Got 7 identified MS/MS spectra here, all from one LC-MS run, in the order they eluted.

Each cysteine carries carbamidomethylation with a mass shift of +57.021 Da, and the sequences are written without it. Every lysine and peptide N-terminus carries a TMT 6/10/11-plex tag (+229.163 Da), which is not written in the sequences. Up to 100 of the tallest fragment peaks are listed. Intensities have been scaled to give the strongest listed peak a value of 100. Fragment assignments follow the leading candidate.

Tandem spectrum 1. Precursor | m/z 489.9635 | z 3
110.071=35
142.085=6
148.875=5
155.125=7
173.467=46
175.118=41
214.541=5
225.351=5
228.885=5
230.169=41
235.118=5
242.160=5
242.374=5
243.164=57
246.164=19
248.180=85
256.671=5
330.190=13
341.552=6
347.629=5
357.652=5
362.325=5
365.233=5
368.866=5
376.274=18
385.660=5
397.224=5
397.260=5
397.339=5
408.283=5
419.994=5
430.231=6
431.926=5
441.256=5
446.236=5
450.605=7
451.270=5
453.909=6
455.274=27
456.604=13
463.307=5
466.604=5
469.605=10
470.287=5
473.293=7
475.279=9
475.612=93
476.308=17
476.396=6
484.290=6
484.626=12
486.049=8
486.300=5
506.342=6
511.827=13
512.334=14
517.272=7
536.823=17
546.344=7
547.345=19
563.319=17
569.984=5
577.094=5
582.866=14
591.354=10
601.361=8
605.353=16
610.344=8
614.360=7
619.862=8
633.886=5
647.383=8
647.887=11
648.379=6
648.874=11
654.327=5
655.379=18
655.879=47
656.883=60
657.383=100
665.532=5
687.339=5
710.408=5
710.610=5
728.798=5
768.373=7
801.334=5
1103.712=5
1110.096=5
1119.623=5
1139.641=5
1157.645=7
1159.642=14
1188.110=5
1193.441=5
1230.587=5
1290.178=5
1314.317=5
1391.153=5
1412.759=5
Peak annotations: y1 at 175.118 | tag ion at 230.169 | immonium H at 110.071 | b7++ at 547.345 | b5++ at 476.308 | y9++ at 563.319 | b8++ at 582.866 | b6++ at 511.827 | b9++ iso1 at 647.887 | b9++ at 647.383 | y8 at 768.373 | y5 at 517.272 | parent-NH3+++ at 484.290 | y4 at 446.236 | y6 at 654.327
Suggested sequence: IKGGHAAAER (confident, 99%)
Modifications: only the fixed ones
Error: -2.5 ppm
Intensity explained: 19%
Backbone bonds with an ion: 8 of 9
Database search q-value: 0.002

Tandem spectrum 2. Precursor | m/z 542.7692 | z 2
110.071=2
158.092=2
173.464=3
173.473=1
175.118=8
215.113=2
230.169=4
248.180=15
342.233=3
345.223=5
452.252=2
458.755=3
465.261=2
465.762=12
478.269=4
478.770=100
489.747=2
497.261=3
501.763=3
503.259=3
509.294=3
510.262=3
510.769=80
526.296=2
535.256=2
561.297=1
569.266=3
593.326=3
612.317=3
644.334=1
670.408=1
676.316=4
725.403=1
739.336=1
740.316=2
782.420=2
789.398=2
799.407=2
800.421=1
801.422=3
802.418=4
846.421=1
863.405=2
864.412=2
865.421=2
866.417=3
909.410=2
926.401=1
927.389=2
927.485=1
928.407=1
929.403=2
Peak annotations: parent-CH4SO++ at 510.769 | y1 at 175.118 | y3 at 345.223 | tag ion at 230.169 | b4-CH4SO at 676.316 | y1-NH3 at 158.092 | y2-NH3 at 215.113 | b5-CH4SO at 789.398 | b4 at 740.316 | b6-CH4SO at 846.421 | y5 at 561.297 | y6-CH4SO at 644.334
Suggested sequence: M(ox)M(ox)SELGR (fairly confident, 90%)
Modifications: oxidation on M1 and oxidation on M2
Error: -1.6 ppm
Intensity explained: 35%
Backbone bonds with an ion: 3 of 6
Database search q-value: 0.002

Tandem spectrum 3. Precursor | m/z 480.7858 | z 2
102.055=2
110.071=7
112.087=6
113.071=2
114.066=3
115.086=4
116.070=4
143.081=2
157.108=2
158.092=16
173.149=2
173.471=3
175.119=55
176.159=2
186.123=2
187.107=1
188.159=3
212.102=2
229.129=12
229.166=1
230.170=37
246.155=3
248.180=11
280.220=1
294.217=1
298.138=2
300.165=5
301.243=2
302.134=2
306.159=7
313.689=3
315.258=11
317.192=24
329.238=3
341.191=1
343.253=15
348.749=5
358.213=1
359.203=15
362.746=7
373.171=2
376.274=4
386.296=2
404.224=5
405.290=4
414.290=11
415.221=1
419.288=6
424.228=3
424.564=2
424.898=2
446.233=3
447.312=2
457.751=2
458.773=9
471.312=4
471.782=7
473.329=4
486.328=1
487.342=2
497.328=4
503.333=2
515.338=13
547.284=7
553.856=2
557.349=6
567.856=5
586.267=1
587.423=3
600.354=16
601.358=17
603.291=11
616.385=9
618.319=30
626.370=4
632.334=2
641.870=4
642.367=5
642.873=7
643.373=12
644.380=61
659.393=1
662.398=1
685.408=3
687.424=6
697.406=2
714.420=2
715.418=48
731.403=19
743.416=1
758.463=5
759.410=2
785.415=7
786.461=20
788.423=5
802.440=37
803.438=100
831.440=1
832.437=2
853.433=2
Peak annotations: b4 at 644.380 | y1 at 175.119 | b5 at 715.418 | tag ion at 230.170 | y6 at 618.319 | y3 at 317.192 | b6 at 786.461 | y1-NH3 at 158.092 | b1 at 343.253 | b3 at 515.338 | y2-NH3 at 229.129 | b2 at 414.290 | a1 at 315.258 | a4 at 616.385 | parent-H2O++ at 471.782 | y5 at 547.284 | a5 at 687.424 | immonium R-NH3 at 112.087 | y3-NH3 at 300.165 | a6 at 758.463 | b3-H2O at 497.328 | int(AA-CO) at 115.086 | b4-H2O at 626.370 | y4 at 446.233 | y2 at 246.155 | int(ATEA) at 373.171 | a3 at 487.342 | a2 at 386.296 | b5-H2O at 697.406 | int(ATE) at 302.134 | int(AA) at 143.081 | immonium E at 102.055 | y1-H2O at 157.108
Suggested sequence: LATEAAR (confident, 99%)
Modifications: only the fixed ones
Error: -3.4 ppm
Intensity explained: 51%
Backbone bonds with an ion: 6 of 6
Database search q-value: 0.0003

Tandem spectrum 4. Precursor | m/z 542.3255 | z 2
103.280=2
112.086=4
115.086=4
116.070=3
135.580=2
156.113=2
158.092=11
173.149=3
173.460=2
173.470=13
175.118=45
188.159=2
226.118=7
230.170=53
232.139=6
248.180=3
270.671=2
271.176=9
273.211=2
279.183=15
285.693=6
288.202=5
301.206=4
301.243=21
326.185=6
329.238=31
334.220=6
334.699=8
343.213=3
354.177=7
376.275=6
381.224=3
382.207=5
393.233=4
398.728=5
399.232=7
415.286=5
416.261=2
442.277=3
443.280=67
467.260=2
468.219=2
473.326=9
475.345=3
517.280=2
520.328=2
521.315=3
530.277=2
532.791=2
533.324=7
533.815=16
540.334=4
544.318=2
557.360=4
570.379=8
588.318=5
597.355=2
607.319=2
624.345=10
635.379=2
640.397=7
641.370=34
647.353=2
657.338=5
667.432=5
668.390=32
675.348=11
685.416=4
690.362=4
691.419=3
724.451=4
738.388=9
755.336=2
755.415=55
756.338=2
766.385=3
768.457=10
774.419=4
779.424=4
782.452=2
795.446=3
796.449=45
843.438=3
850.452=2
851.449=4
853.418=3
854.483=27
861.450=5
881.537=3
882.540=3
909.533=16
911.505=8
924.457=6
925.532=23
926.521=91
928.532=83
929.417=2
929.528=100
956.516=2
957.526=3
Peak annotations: b2 at 443.280 | y6 at 755.415 | tag ion at 230.170 | b5 at 796.449 | y1 at 175.118 | y5 at 641.370 | b4 at 668.390 | b1 at 329.238 | a1 at 301.243 | b6 at 909.533 | parent-NH3++ at 533.815 | y1-NH3 at 158.092 | a5 at 768.457 | y5-NH3 at 624.345 | y2-NH3 at 271.176 | y6-NH3 at 738.388 | a4 at 640.397 | parent-H2O++ at 533.324 | int(PQQ) at 354.177 | y3-NH3 at 399.232 | a2 at 415.286 | y2 at 288.202 | b3 at 540.334 | b5-NH3 at 779.424 | immonium R-NH3 at 112.086 | a6 iso1 at 882.540 | a6 at 881.537 | int(PQQL) at 467.260 | y3 at 416.261 | y4 at 544.318 | int(NPQQ) at 468.219
Suggested sequence: VNPQQLR (confident, 99%)
Modifications: only the fixed ones
Error: -3.2 ppm
Intensity explained: 47%
Backbone bonds with an ion: 6 of 6
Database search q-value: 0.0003

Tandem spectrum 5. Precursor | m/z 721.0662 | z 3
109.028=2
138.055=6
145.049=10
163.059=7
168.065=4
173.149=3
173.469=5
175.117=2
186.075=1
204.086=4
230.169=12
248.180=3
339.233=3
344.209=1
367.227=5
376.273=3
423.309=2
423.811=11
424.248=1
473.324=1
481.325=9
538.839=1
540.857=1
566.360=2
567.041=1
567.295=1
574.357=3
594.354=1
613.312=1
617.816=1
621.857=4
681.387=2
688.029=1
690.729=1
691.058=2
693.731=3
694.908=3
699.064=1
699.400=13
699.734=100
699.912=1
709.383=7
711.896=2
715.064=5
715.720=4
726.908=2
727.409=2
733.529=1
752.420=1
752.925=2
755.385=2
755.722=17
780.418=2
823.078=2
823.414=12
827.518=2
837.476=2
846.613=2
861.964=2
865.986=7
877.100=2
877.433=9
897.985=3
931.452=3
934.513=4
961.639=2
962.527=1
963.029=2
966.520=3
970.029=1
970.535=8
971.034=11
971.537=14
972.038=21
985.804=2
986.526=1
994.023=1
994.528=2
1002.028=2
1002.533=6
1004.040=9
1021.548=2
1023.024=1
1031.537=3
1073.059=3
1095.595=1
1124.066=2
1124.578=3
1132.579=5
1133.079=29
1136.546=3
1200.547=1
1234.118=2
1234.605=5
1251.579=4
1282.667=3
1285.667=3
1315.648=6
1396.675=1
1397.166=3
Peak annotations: parent-CH4SO+++ at 699.734 | tag ion at 230.169 | y3++ at 423.811 | y4++ at 481.325 | b5 at 709.383 | y13-CH4SO++ at 865.986 | b1 at 367.227 | parent-H2O+++ at 715.064 | b11-CH4SO at 1251.579 | y9-CH4SO++ at 694.908 | y1 at 376.273 | a1 at 339.233 | y13++ at 897.985 | b10-CH4SO at 1136.546 | y6++ at 574.357 | y9++ iso1 at 727.409 | a5 at 681.387 | a4 at 566.360 | y4 at 961.639 | y9++ at 726.908 | y3 at 846.613 | b6 at 780.418 | b10 at 1200.547 | b4 at 594.354 | y2 at 733.529 | a6 at 752.420 | y5++ at 538.839 | b2 at 424.248
Suggested sequence: HGGIDAM(ox)SADDLKK (fairly confident, 90%)
Modifications: oxidation on M7
Error: -2.3 ppm
Intensity explained: 40%
Backbone bonds with an ion: 11 of 13
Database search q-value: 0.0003

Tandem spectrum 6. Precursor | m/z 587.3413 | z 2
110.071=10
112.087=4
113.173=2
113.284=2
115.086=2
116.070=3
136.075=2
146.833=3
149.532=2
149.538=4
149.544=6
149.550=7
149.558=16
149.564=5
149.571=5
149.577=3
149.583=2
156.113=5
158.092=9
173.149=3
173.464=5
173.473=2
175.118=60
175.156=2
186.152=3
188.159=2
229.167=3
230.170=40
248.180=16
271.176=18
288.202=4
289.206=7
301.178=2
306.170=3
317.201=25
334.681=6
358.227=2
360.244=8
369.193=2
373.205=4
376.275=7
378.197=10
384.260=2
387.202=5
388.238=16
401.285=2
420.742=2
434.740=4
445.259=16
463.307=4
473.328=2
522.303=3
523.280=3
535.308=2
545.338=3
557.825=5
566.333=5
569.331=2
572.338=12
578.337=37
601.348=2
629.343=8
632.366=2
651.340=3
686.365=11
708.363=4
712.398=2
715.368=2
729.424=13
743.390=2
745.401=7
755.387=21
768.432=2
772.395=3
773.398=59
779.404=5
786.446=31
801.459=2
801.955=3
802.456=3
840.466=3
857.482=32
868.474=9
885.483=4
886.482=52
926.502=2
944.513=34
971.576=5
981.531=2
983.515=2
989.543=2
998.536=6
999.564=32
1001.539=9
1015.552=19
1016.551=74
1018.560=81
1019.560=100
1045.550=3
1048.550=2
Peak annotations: y1 at 175.118 | b7 at 773.398 | b8 at 886.482 | tag ion at 230.170 | parent-H2O++ at 578.337 | b9 at 999.564 | y9 at 857.482 | y8 at 786.446 | b1 at 317.201 | b7-H2O at 755.387 | y2-NH3 at 271.176 | b2 at 388.238 | b3 at 445.259 | y7 at 729.424 | b6 at 686.365 | b8-H2O at 868.474 | y1-NH3 at 158.092 | a2 at 360.244 | b5 at 629.343 | a1 at 289.206 | a7 at 745.401 | y2 at 288.202 | immonium R-NH3 at 112.087 | y5 at 545.338 | a5 at 601.348 | y3-NH3 at 384.260 | y7-NH3 at 712.398 | y6 at 632.366 | y8-H2O at 768.432 | y3 at 401.285
Suggested sequence: SAGPSGSILR (confident, 99%)
Modifications: only the fixed ones
Error: -3.0 ppm
Intensity explained: 48%
Backbone bonds with an ion: 9 of 9
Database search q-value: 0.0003

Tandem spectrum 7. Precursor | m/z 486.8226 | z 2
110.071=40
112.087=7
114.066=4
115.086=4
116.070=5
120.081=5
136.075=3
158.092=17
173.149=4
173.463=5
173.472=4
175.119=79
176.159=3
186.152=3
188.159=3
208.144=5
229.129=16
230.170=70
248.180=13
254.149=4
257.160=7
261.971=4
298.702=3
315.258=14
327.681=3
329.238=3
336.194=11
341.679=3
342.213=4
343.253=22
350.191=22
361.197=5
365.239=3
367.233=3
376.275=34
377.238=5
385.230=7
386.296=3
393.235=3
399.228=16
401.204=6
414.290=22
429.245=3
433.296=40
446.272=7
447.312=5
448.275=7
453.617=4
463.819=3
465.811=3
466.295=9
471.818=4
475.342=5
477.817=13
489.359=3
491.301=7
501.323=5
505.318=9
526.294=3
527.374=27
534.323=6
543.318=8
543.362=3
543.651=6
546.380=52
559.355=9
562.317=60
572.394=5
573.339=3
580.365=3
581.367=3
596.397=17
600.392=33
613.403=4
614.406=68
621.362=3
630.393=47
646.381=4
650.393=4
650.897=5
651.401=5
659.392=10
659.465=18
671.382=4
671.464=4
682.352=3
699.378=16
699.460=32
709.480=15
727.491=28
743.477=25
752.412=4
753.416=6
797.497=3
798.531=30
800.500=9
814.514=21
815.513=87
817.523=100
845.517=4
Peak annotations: y1 at 175.119 | tag ion at 230.170 | b4 at 614.406 | y6 at 630.393 | b6 at 798.531 | b5 at 727.491 | b3 at 527.374 | b2 at 414.290 | b1 at 343.253 | y1-NH3 at 158.092 | b4-H2O at 596.397 | y2-NH3 at 229.129 | b5-H2O at 709.480 | a1 at 315.258 | parent-H2O++ at 477.817 | y5 at 559.355 | y4 at 446.272 | immonium R-NH3 at 112.087 | y3-NH3 at 342.213 | y4-NH3 at 429.245 | a2 at 386.296
Suggested sequence: LAISIAR (fairly confident, 90%); or IAISLAR (doubtful, 10%)
Mass alone cannot separate the I and L versions.
Modifications: only the fixed ones
Error: -2.5 ppm
Intensity explained: 36%
Backbone bonds with an ion: 6 of 6
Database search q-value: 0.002

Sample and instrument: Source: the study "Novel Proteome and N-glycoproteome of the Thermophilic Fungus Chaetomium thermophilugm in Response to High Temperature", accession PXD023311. The origin of the sample is Thermochaetoides thermophila. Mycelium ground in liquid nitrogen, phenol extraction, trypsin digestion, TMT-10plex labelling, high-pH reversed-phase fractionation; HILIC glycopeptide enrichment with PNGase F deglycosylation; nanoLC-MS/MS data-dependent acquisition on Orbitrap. The sample: strain: CGMCC 3.17990; material: mycelium; medium: CCM medium; time: 3 days growth; temperature: 30, 50 and 55 °C mixed in one TMT set; fraction: 17. The digest was prepared with trypsin. Fragmentation was carried out by HCD, with Q Exactive Plus as the instrument.